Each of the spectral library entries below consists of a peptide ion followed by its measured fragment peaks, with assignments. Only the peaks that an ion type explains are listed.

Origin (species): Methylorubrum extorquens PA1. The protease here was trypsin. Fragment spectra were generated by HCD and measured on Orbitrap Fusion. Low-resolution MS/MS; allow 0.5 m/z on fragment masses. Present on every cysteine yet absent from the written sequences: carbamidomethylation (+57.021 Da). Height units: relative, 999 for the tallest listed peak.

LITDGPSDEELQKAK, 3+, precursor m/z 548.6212
147.2/53 y_1
199.1/681 a_2
218.2/93 y_2
227.2/236 b_2
474.3/71 y_4
524.3/69 y_9^2
573.0/194 y_10^2
587.5/79 y_5
601.3/496 y_11^2
658.9/174 y_12^2
666.3/65 b_7-H2O
700.5/209 y_13-H2O^2
709.5/999 y_13^2
716.6/67 y_6
781.5/95 b_8-H2O
845.5/139 y_7
943.5/52 y_8-NH3
960.5/83 y_8
1144.7/80 y_10
1201.7/70 y_11
ID confidence: 99%

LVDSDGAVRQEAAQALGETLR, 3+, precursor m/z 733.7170
157.1/27 y_1-H2O
185.1/329 a_2
213.1/114 b_2
328.2/61 b_3
389.4/23 y_3
575.3/161 y_5
688.5/111 y_6
720.9/76 b_14^2
721.9/83 y_13^2
756.4/44 b_15^2
759.5/105 y_7
835.8/381 y_16^2
893.2/136 y_17^2
936.7/175 y_18^2
958.5/47 y_9
985.3/98 y_19-H2O^2
994.2/999 y_19^2
1029.5/77 y_10
1043.6/83 y_20^2
1152.6/32 b_11-H2O
ID confidence: 99%